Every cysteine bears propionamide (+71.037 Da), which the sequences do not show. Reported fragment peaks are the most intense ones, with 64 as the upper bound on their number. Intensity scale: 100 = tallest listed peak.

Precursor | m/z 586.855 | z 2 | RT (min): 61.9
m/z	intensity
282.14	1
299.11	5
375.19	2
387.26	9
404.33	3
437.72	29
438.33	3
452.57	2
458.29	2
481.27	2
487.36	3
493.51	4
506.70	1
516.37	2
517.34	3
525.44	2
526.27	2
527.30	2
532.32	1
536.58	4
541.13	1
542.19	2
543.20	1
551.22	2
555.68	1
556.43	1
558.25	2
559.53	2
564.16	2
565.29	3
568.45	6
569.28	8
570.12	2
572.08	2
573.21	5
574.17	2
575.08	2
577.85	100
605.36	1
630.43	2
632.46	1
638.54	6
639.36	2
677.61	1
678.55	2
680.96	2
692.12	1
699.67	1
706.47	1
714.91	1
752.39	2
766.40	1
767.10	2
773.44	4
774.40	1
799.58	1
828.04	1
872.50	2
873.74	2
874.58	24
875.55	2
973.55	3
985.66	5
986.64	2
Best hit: QAVPFLLSGLK, secure
Monoisotopic mass: 1171.6965 Da; Intensity explained: 62%; Observed mass: 1171.695 Da; Order not fixed by the main ion series: Q1-A2, P4-L6, S8-K11
Ion assignments: 404.33 y4, 517.34 y5, 874.58 y8, 437.72 y8^2, 973.55 y9, 487.36 y9^2, 299.11 b3, 387.26 y4-NH3, 638.54 b6-H2O, 577.85 prec-H2O^2, 875.55 y8+i

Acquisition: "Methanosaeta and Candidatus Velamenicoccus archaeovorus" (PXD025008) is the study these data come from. Conditions of this sample: run type: fraction series; organism: Methanosaeta and Candidatus Velamenicoccus archaeovorus (enrichment culture); material: cells; medium: methanogenic medium with limonene as carbon source; fraction: gel slice 02. Digestion enzyme: trypsin. The peptide ions were fragmented by CID; the mass spectrometer was LTQ Orbitrap Velos. Expect fragment mass errors of up to 0.5 m/z.